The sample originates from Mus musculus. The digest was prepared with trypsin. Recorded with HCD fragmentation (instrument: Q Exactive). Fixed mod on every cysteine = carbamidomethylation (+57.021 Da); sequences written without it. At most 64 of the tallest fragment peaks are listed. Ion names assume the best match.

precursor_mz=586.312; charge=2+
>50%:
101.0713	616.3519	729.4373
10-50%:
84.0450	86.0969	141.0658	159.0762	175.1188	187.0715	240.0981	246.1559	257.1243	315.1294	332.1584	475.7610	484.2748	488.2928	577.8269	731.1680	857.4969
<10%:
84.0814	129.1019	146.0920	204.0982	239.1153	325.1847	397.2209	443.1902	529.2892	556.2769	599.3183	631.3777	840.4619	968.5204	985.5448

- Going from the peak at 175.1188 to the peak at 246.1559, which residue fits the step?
  The observed gap, 71.0371, agrees with the residue mass of alanine (A), 71.0371.

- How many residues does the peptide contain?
  Length: 9 residues.

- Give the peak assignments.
  175.1188 y1, 246.1559 y2, 488.2928 y3, 616.3519 y4, 729.4373 y5, 857.4969 y6, 985.5448 y7, 187.0715 b2, 315.1294 b3, 443.1902 b4, 556.2769 b5, 599.3183 y4-NH3, 840.4619 y6-NH3, 968.5204 y7-NH3, 159.0762 a2, 257.1243 internal QQ, 84.0450 E-H2O immonium, 86.0969 L/I immonium, 101.0713 Q immonium

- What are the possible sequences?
  GEQQIQK[GG]AR
How sure: very high, 99%
Next best: n/a